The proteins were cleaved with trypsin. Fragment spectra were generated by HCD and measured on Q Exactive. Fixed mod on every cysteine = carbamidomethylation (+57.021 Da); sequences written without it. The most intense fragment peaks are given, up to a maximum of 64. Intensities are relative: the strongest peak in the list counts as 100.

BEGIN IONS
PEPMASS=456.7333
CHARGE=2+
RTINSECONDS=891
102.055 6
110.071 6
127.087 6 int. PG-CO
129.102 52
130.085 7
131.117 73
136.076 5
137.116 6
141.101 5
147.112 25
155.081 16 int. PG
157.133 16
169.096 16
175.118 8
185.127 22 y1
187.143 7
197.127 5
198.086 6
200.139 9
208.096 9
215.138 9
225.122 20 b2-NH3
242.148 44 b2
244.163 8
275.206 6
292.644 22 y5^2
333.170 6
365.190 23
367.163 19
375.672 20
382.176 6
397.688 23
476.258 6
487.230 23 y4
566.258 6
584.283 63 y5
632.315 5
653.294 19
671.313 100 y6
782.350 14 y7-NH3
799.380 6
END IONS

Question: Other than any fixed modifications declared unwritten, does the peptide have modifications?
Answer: Yes, the following: a heavy SILAC label on R8.

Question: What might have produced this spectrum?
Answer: LQSPGNMR[Label:13C(6)15N(4)], probability 99%

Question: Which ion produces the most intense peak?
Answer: The peak at m/z 671.313 belongs to y6, i.e. the last 6 residues (SPGNMR), charge 1+.